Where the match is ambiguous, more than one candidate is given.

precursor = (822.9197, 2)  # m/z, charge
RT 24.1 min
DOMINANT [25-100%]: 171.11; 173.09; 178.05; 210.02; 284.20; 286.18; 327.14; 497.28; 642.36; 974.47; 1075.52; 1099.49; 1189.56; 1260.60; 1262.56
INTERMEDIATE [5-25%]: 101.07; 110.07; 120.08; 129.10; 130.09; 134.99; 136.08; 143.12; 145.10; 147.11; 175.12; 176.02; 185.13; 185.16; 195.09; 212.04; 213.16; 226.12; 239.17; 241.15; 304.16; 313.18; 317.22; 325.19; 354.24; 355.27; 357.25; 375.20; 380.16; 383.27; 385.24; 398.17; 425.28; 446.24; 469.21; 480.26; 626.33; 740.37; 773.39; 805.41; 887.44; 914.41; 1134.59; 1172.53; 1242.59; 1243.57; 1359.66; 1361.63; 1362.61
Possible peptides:
#1 TALVANTSNMPVAARE: 99%
Modified residues: none | Elemental formula: C68H117N21O24S | Theoretical neutral mass: 1643.8301 Da | Mass error: -3.2 ppm | Backbone bonds with an ion: 12 of 15 | Protein: V-type proton ATPase catalytic subunit A (ATP6V1A, P38606) | Position in protein: 309-324 | Species: Homo sapiens | Order taken from the database: T1-A2, P11-V12, R15-E16
Ions assigned: 145.10 a2, 173.09 b2, 284.20 int(ALV), 286.18 b3, 304.16 y2, 357.25 a4, 375.20 y3, 385.24 b4, 446.24 y4, 642.36 y6, 773.39 y7, 887.44 y8, 974.47 y9, 1075.52 y10, 1172.53 y11-NH3, 1189.56 y11, 1242.59 y12-H2O, 1243.57 y12-NH3, 1260.60 y12, 1359.66 y13

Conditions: Sample origin: Homo sapiens. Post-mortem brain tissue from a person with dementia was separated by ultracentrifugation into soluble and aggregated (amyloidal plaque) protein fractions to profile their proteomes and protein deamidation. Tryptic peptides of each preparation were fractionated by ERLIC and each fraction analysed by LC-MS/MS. Note that fragmentation was by HCD.